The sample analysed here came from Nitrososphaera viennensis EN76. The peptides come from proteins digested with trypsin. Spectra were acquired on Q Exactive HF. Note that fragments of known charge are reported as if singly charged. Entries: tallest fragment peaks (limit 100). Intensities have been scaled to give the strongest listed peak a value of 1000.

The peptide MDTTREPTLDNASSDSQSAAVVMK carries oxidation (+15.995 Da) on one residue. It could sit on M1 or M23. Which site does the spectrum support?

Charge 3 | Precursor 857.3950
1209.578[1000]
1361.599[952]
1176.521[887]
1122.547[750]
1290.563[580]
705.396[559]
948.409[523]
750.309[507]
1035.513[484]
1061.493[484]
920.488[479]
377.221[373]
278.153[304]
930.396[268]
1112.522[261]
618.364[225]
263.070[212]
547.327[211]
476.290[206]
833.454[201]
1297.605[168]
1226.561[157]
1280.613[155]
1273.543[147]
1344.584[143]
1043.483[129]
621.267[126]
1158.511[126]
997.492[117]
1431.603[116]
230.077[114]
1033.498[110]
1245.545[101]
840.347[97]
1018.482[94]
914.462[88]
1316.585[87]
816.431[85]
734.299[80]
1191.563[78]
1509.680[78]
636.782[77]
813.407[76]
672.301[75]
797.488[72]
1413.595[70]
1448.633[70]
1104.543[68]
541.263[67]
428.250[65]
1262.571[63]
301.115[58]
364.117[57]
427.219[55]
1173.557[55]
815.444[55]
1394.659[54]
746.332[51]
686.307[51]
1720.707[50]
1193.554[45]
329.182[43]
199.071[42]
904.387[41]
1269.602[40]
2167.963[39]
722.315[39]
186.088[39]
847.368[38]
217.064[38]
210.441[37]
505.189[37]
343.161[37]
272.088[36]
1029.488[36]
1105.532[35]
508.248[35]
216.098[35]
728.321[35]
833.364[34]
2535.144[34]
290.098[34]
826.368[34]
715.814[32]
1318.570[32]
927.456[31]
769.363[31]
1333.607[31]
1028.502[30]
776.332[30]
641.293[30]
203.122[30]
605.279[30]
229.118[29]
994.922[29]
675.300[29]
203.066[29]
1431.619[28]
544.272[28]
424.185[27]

The ions b10 at 1176.521, y12 at 1209.578 and b12 at 1361.599 fit M1 and not M23. Position of the modification: M1. Written out: M(+15.99)DTTREPTLDNASSDSQSAAVVMK.

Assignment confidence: 99%
Ions assigned: {"internal NA": 186.09, "b2-CH4SO": 199.07, "internal SD": 203.07, "internal SQ": 216.10, "internal LD": 229.12, "internal DN": 230.08, "b2": 263.07, "internal SSD-H2O": 272.09, "y2": 278.15, "internal SSD": 290.10, "internal DNA": 301.12, "internal SAAV": 329.18, "internal LDN": 343.16, "b3": 364.12, "y3": 377.22, "b7^2+": 424.19, "internal PTLD": 427.22, "y4": 476.29, "internal PTLDN": 541.26, "y5": 547.33, "y6": 618.36, "b5": 621.27, "b11-H2O^2+": 636.78, "b12-H2O^2+": 672.30, "b6-CH4SO": 686.31, "y7": 705.40, "b13-H2O^2+": 715.81, "a6": 722.32, "b6": 750.31, "y8-H2O": 815.44, "y8-NH3": 816.43, "y8": 833.45, "b7": 847.37, "y9": 920.49, "b8-H2O": 930.40, "b8": 948.41, "b9-CH4SO": 997.49, "y10-NH3": 1018.48, "a9": 1033.50, "y10": 1035.51, "b9-H2O": 1043.48, "b9": 1061.49, "y11-H2O": 1104.54, "b10-CH4SO": 1112.52, "y11": 1122.55, "b10-H2O": 1158.51, "b10": 1176.52, "y12-H2O": 1191.56, "y12": 1209.58, "b11-CH4SO": 1226.56, "a11": 1262.57, "b11-NH3": 1273.54, "y13": 1280.61, "b11": 1290.56, "b12-CH4SO": 1297.61, "a12": 1333.61, "b12-NH3": 1344.58, "b12": 1361.60, "y14": 1394.66, "b13-NH3": 1431.60, "b13": 1448.63, "y15": 1509.68, "b16-NH3": 1720.71}